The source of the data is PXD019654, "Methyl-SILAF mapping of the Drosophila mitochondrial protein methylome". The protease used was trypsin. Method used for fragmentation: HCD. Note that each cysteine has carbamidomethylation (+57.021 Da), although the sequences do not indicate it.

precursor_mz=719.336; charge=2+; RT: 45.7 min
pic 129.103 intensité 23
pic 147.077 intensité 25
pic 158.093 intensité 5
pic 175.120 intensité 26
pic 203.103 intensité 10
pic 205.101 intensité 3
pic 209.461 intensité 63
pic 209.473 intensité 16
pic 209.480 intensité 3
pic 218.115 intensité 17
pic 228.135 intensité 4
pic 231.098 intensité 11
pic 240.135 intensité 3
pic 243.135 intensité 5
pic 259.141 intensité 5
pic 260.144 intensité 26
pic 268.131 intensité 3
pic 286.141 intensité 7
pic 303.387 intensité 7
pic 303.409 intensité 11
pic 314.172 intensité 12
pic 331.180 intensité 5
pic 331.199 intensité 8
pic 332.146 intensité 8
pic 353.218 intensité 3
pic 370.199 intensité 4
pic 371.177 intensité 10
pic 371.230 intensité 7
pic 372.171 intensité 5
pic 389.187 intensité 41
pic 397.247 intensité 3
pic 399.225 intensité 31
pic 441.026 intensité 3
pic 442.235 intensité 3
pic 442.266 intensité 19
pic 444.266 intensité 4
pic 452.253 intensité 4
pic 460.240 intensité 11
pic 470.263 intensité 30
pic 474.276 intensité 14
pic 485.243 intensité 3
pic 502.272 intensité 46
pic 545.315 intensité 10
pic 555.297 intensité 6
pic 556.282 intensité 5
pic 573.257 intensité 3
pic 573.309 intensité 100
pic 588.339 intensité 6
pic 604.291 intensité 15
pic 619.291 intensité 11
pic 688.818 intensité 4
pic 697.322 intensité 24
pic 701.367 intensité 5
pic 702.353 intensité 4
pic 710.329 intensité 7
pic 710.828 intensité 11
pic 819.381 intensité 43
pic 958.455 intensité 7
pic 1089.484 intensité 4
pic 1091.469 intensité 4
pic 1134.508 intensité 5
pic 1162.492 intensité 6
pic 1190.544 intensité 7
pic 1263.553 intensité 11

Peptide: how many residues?
Residues: 12.

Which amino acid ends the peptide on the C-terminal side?
Arginine, i.e. R.

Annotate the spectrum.
175.12  y1 +R
819.38  y7
604.29  y10^2+ +TMR
231.10  b2 +TE
332.15  b3 +T
619.29  b5 +MR
1091.47  b9
1263.55  b11 +AT
158.09  y1-NH3
259.14  y2-NH3
958.46  y8-NH3
1190.54  y10-NH3
203.10  a2
710.33  p-H2O^2+
710.83  p-NH3^2+

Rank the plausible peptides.
TETMRPCTNATR
How sure: 99%
Other contenders: none

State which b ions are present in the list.
b2, b3, b5, b9 and b11.